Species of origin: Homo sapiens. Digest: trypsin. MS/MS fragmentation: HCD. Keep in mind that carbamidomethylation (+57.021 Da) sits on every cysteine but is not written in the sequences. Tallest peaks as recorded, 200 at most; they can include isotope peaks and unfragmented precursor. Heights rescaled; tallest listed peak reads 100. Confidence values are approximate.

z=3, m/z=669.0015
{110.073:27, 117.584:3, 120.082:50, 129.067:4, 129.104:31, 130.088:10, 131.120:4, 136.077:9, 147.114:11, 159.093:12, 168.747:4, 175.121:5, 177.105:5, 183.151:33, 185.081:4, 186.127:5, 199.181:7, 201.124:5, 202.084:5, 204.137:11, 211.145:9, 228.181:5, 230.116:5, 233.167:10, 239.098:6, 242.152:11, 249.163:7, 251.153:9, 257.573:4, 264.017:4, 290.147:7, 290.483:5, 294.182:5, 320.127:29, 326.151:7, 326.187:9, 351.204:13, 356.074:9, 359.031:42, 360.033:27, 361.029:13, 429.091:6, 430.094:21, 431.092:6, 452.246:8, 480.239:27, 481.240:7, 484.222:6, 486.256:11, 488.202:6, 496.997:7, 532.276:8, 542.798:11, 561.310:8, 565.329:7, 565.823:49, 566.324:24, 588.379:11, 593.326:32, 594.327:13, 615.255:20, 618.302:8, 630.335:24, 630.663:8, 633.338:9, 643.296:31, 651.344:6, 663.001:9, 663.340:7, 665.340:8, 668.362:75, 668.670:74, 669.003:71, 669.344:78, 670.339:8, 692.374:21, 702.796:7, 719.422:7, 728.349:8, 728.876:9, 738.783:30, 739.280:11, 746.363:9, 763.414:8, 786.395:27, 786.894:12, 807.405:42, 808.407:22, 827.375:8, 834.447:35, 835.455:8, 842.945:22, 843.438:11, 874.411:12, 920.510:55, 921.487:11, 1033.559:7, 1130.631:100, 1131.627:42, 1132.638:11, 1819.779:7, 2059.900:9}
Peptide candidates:
1) AGGSASAMLQPLLDNQVGFK with an M+1 precursor (80%)
2) AGGSASAMLQ[Deamidated]PLLDNQVGFK (10%)
Species: Homo sapiens
Peak assignments, taking the likeliest candidate: 1130.631 y10 | 120.082 immonium F | 565.823 y10^2 | 1131.627 y10 iso1 | 807.405 y7 | 129.104 y1-H2O | 566.324 y10^2 iso1 | 808.407 y7 iso1 | 692.374 y6 | 615.255 b8-H2O | 351.204 y3 | 874.411 b10 | 147.114 y1 | 1132.638 y10 iso2 | 130.088 y1-NH3 | 746.363 b9 | 663.001 precursor-NH3^3 | 561.310 y5-NH3 | 728.349 b9-H2O | 326.151 b5-H2O | 1033.559 y9 | 663.340 precursor-NH3^3 iso1 | 484.222 b7-H2O | 294.182 y2 | 202.084 int(GGS) | 230.116 int(ASA) | 129.067 b2